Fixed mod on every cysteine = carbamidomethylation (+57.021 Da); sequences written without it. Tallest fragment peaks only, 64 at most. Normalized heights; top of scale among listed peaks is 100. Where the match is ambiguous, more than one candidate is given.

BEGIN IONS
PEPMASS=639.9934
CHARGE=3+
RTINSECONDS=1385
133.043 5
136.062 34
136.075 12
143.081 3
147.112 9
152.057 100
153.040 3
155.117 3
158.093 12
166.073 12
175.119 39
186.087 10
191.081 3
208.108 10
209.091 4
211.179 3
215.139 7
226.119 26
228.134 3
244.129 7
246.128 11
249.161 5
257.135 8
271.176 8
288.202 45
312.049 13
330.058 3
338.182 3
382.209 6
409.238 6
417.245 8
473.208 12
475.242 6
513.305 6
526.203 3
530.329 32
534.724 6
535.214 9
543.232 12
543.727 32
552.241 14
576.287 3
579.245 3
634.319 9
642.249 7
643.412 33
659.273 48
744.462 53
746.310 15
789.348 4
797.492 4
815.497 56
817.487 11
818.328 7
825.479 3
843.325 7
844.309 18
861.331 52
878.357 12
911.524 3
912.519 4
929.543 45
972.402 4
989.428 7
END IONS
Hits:
1) (carb)-GRSEADSDKNATILELR | 99%
PTMs: carbamylation on the N-terminus; Monoisotopic mass: 1916.9552 Da; Protein: Desmoplakin (DSP, P15924); Position in protein: 1737-1753; Organism: Homo sapiens; Observed mass: 1916.958 Da
Labelled peaks:
- 175.119: y1
- 288.202: y2
- 417.245: y3
- 530.329: y4
- 643.412: y5
- 744.462: y6
- 815.497: y7
- 929.543: y8
- 257.135: b2
- 473.208: b4
- 659.273: b6
- 746.310: b7
- 861.331: b8
- 989.428: b9
- 552.241: b10²⁺
- 158.093: y1-NH3
- 271.176: y2-NH3
- 513.305: y4-NH3
- 797.492: y7-H2O
- 911.524: y8-H2O
- 912.519: y8-NH3
- 642.249: b6-NH3
- 843.325: b8-H2O
- 844.309: b8-NH3
- 972.402: b9-NH3
- 543.232: b10-H2O²⁺
- 543.727: b10-NH3²⁺
- 579.245: b11-NH3²⁺
- 634.319: parent-NH3³⁺
- 186.087: int. NA
- 215.139: int. TI
- 244.129: int. DK

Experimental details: The material is from Homo sapiens. Conditions of this sample: material: lung tissue; clinical group: lung squamous cell carcinoma tumor; method: label-free LC-MS/MS, Q Exactive, basic reversed-phase fractionation; fraction: bRPLC fraction 05. The peptides result from digestion with trypsin. The fragments were produced by HCD.